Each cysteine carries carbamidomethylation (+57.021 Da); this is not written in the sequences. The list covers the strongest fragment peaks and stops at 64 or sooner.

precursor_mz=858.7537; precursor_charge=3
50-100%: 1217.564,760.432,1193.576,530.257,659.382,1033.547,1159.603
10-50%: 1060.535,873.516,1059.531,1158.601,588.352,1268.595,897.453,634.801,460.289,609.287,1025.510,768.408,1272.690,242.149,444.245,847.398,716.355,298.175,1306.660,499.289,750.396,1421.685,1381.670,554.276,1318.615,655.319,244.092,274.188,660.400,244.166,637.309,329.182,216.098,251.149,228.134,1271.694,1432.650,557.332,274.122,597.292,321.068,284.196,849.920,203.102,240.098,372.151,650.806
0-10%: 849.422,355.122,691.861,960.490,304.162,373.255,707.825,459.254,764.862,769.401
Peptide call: IHTAMTLEQQDICCLTAQSVVR
Estimated confidence: 99%
Elemental formula: C106H180N32O36S3 | Calculated monoisotopic mass: 2573.2400 Da | Cleavages seen: 17 of 21 | Observed mass: 2573.239 Da
Fragment annotation: [(216.098, "internal-QS"), (244.092, "internal-QD"), (251.149, "b2"), (274.122, "internal-IC"), (274.188, "y2"), (321.068, "internal-CC"), (372.151, "internal-QQD"), (373.255, "y3"), (460.289, "y4"), (554.276, "b5"), (588.352, "y5"), (597.292, "y10²⁺"), (634.801, "b11²⁺"), (637.309, "b6-H2O"), (655.319, "b6"), (659.382, "y6"), (750.396, "b7-H2O"), (760.432, "y7"), (768.408, "b7"), (873.516, "y8"), (897.453, "b8"), (1025.510, "b9"), (1033.547, "y9"), (1193.576, "y10"), (1268.595, "b11"), (1306.660, "y11"), (1381.670, "b12"), (1421.685, "y12")]

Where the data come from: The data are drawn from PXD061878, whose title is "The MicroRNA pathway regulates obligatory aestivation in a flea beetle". Sample from Psylliodes chrysocephalus. The sample: material: whole body, adult females (pool of 4). Peptides were generated by digestion with trypsin. Instrument: Q Exactive, HCD.